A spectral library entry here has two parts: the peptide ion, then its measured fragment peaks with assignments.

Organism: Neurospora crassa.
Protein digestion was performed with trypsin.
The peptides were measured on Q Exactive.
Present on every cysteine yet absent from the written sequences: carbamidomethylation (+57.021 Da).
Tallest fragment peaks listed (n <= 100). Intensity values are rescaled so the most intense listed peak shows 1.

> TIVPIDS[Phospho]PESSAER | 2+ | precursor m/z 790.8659
<peaks>
101.072 0.11
102.056 0.09 Imm-E
110.072 0.05
112.051 0.10
112.087 0.05 Imm-R-NH3
113.071 0.04
115.087 0.07
116.071 0.04
120.081 0.07
129.103 0.18
130.050 0.04
136.062 0.13
136.076 0.06
139.087 0.04
141.103 0.05
147.113 0.07
148.060 0.10
152.057 0.10
155.081 0.03
158.093 0.05 y(1)-NH3
167.082 0.10
169.098 0.06
169.133 0.06
171.113 0.05
175.119 0.41 y(1)
181.097 0.05
183.113 0.05
183.149 0.66 PI-CO internal
185.056 0.06
185.092 0.10
185.128 0.04
187.144 1.00 a(2)
195.077 0.05
197.129 0.09 b(2)-H2O
198.125 0.04
199.108 0.05
199.181 0.09
201.124 0.20 ID-CO internal
211.144 0.21 PI internal
212.103 0.05
213.087 0.03
215.139 0.93 b(2)
217.082 0.04 ES internal
224.103 0.07
226.119 0.19
229.119 0.04 ID internal
230.114 0.04
231.061 0.04
238.118 0.06
240.136 0.03
244.166 0.04
245.077 0.09
250.119 0.08
263.087 0.04
264.135 0.04
278.114 0.05
280.166 0.05
283.140 0.05
288.203 0.07
302.725 0.04
314.207 0.05 b(3)
325.187 0.05
326.172 0.14 PID internal
351.167 0.03
379.162 0.06
395.193 0.19
422.694 0.04 y(8)-H3PO4^2+
462.230 0.08 y(4)
480.208 0.05 y(9)-H3PO4^2+
501.328 0.05
537.782 0.03
542.816 0.09
543.311 0.05
549.263 0.16 y(5)
585.276 0.24 y(11)-H3PO4^2+
595.295 0.04
634.262 0.16 y(11)^2+
658.355 0.15
660.355 0.04
677.369 0.05
691.849 0.03
707.447 0.04
731.894 0.08
740.895 0.04
744.836 0.05
757.347 0.04 y(7)-H2O
775.359 0.50 y(7)
826.359 0.07
844.381 0.15 y(8)-H3PO4
855.409 0.03
857.426 0.10
942.370 0.05
959.406 0.38 y(9)-H3PO4
1057.375 0.07 y(9)
1072.493 0.07 y(10)-H3PO4
1084.627 0.11
1169.547 0.33 y(11)-H3PO4
1187.551 0.04
1267.530 0.06 y(11)
1268.556 0.05
</peaks>
Est. probability: 0.99

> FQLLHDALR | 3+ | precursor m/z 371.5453
<peaks>
103.055 0.05
110.072 0.27 Imm-H
120.081 1.00 Imm-F
129.103 0.02
131.050 0.03
136.076 0.01
158.093 0.02 y(1)-NH3
165.103 0.10
166.062 0.01
170.060 0.02
175.120 0.14 y(1)
186.092 0.02
196.145 0.06
197.129 0.05
199.182 0.03
214.156 0.04
223.155 0.02 LH-CO internal
224.140 0.03
234.124 0.02
242.082 0.02
251.151 0.03 LH internal
253.094 0.04 HD internal
271.177 0.03 y(2)-NH3
276.135 0.02 b(2)
285.010 0.06
288.204 0.02 y(2)
306.167 0.25 y(5)^2+
324.129 0.01 HDA internal
355.070 0.03
359.241 0.18 y(3)
362.708 0.03 y(6)^2+
366.179 0.02 LHD internal
437.216 0.02 LHDA internal
474.268 0.23 y(4)
590.298 0.02
611.327 0.18 y(5)
724.411 0.06 y(6)
</peaks>
Est. probability: 0.99